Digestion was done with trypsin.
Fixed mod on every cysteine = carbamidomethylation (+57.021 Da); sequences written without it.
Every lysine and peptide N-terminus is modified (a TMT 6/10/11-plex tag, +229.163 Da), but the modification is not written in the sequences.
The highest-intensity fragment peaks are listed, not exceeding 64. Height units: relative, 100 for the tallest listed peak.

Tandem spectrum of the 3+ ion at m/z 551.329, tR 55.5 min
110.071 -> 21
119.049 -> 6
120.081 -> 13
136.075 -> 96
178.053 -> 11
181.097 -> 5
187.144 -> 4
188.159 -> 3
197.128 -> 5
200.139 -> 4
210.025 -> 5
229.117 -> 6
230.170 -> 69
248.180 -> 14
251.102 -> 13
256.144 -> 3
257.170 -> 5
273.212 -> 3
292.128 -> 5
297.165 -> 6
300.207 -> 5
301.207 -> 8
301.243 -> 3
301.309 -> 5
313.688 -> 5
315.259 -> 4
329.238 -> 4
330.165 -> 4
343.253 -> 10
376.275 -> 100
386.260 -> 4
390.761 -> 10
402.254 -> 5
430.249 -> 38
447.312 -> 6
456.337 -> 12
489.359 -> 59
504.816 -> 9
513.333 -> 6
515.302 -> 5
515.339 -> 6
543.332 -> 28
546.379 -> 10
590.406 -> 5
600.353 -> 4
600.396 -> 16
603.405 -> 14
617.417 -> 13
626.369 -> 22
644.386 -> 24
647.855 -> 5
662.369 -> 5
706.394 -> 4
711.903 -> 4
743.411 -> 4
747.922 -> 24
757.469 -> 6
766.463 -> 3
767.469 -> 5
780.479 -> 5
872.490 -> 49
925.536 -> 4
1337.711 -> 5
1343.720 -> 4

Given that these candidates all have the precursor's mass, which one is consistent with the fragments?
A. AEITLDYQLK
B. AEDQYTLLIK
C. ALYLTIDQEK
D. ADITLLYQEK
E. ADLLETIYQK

Answer: A (AEITLDYQLK). Matched b and y fragment ions: 10 for A, 4 for B, 2 for C, 2 for D and 4 for E.

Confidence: 0.99
Assignments: imm Y = 136.075; internal LD = 229.117; tag ion = 230.170; a1 = 273.212; internal YQ = 292.128; b1 = 301.207; internal TLD = 330.165; y1 = 376.275; a2 = 402.254; b2 = 430.249; y2 = 489.359; a3 = 515.339; b3 = 543.332; y3-NH3 = 600.396; y3 = 617.417; b4-H2O = 626.369; b4 = 644.386; b5 = 757.469; y4 = 780.479; b6 = 872.490